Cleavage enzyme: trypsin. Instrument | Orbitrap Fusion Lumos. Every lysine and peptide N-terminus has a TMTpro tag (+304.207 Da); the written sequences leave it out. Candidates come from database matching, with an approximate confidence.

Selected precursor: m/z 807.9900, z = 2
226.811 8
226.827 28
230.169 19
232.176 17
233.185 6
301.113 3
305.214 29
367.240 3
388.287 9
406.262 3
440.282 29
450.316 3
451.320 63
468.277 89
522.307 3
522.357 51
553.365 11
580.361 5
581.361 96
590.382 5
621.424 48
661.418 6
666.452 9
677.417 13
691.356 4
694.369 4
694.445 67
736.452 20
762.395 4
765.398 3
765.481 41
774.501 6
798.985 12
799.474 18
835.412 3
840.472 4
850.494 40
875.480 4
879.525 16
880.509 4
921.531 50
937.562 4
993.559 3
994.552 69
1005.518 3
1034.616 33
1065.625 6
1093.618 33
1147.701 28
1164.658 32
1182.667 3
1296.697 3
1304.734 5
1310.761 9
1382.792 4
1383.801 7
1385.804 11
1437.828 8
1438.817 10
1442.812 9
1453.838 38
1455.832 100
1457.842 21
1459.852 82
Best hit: YLLANDVAK (99%)
Calculated monoisotopic mass: 1613.9638 Da | Intensity explained: 65% | Measured neutral mass: 1613.965 Da | Order not fixed by the main ion series: none
Fragment annotation: y1 (451.32), y2 (522.36), y3 (621.42), y4 (736.45), y5 (850.49), y6 (921.53), y7 (1034.62), y8 (1147.70), b1 (468.28), b2 (581.36), b3 (694.45), b4 (765.48), b5 (879.53), b6 (994.55), b7 (1093.62), b8 (1164.66), a1 (440.28), a2 (553.37), a3 (666.45), a7 (1065.63), precursor-H2O++ (798.99), precursor-NH3++ (799.47), internal-AND (301.11), whole tag (305.21)